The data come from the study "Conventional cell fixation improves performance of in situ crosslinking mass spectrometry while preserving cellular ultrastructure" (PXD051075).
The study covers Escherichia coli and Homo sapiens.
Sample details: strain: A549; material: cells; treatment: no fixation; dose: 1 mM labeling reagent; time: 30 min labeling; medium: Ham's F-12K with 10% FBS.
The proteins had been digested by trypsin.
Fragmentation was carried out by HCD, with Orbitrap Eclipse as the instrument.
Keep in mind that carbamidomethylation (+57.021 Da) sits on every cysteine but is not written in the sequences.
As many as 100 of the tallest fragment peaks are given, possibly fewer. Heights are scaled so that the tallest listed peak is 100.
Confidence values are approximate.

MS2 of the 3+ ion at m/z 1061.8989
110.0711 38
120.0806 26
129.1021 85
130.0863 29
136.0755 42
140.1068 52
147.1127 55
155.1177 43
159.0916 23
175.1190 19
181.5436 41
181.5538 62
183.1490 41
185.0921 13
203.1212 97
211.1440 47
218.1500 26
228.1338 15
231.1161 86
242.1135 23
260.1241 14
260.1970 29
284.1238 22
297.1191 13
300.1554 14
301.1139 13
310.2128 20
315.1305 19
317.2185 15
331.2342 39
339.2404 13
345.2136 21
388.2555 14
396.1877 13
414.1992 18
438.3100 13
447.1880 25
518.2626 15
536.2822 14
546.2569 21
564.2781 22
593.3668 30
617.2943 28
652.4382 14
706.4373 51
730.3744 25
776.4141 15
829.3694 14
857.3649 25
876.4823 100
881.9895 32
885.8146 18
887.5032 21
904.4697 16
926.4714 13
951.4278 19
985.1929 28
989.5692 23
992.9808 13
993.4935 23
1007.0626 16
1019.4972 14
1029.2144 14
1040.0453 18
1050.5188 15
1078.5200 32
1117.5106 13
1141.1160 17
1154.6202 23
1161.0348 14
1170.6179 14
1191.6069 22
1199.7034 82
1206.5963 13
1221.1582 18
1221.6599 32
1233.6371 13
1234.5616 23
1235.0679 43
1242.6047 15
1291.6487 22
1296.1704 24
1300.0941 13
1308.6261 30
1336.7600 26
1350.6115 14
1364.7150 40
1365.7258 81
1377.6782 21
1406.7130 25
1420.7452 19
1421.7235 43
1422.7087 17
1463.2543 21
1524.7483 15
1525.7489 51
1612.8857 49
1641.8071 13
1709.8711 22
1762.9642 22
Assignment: VMIGENVDEK[+56.0262]HLPTLDHPIIPADYVAIK
Confidence: probable, 85%
Not ruled out: another sequence or form (unlikely, 15%)
Modified residues: propionylation on K10
Formula: C145H231N35O43S
Matched intensity: 41%
Cleavages seen: 14 of 27
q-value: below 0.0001
Source protein: Carbamoyl-phosphate synthase [ammonia], mitochondrial (CPS1, P31327)
Residues: 1282-1309
Protein's organism: Homo sapiens
Measured neutral mass: 3182.675 Da
Fragment assignments: 147.1127 is y_1, 260.1970 is y_2, 331.2342 is y_3, 593.3668 is y_5, 876.4823 is y_8, 989.5692 is y_9, 1199.7034 is y_11, 1336.7600 is y_12, 1762.9642 is y_16, 881.9895 is y_16²⁺, 1007.0626 is y_18²⁺, 1221.1582 is y_21²⁺, 1420.7452 is y_25²⁺, 985.1929 is y_26³⁺, 231.1161 is b_2, 1308.6261 is b_11, 1296.1704 is b_23²⁺, 129.1021 is y_1-H2O, 130.0863 is y_1-NH3, 203.1212 is a_2, 284.1238 is internal PAD, 300.1554 is internal IGE, 301.1139 is internal GEN, 414.1992 is internal IGEN, 447.1880 is internal PADY, 546.2569 is internal PADYV, 564.2781 is internal PTLDH, 617.2943 is internal PADYVA, 110.0711 is Imm-H, 136.0755 is Imm-Y, 1221.6599 is y_21²⁺ iso1